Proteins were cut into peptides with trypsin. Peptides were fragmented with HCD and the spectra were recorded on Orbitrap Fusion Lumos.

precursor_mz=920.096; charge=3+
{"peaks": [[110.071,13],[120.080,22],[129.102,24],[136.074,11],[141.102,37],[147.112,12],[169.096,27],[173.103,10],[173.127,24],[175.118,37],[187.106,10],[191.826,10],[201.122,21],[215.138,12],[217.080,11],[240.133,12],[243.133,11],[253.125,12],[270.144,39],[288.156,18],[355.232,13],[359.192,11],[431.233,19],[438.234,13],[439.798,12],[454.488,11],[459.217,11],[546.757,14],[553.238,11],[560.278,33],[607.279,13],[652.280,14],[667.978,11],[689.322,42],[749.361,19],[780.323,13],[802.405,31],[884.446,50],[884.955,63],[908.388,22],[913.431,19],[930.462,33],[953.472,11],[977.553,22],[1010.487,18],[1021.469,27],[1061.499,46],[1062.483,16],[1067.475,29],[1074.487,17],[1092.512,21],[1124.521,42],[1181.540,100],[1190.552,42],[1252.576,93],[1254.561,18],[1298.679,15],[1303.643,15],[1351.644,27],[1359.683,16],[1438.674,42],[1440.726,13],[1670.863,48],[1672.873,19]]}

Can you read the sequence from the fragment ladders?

Precursor at m/z 920.096 and 3+, hence neutral mass 2757.266 Da.

Reading from the C-terminal end, the y series starts at water plus a proton (19.018):
y1 175.118: +156.100 = R
y3 431.233: +256.115 = possibly Q + Q
y4 560.278: +129.045 = E
y5 689.322: +129.044 = E
y6 802.405: +113.083 = L/I
y7 930.462: +128.057 = Q
y8 1061.499: +131.037 = M
y9 1190.552: +129.053 = E
y10 1303.643: +113.091 = L/I
From the end of the y ladder to the whole peptide (MH+): 1454.63 = an open gap

Reading the b ions from the N-terminus, with a proton (1.007) as the start:
b? 652.280: +651.273 = an open gap
b? 780.323: +128.043 = Q
b? 908.388: +128.065 = Q
b? 1021.469: +113.081 = L/I
b? 1092.512: +71.043 = A

The complement of y 1303.643 lies 363.13 from b 1092.512: an open gap

Reading, N- to C-terminus: <651.273>QQLA<363.13>LEMQLEE<256.115>R (unresolved stretches are given as masses). L is written for L/I.

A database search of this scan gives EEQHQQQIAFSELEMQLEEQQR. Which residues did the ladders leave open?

651.273: EEQHQ, 651.261 by calculation
363.13: FSE, 363.143 by calculation
256.115: QQ, 256.117 by calculation
The whole peptide comes to 2757.266 Da, against 2757.266 measured.

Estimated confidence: 0.99
Marked peaks:
ion	m/z
y1	175.118
y3	431.233
y4	560.278
y5	689.322
y6	802.405
y7	930.462
y8	1061.499
y9	1190.552
y10	1303.643
b5	652.280
b6	780.323
b7	908.388
b8	1021.469
b9	1092.512
b9^2+	546.757
y7-NH3	913.431
b9-H2O	1074.487
immonium H	110.071
immonium F	120.080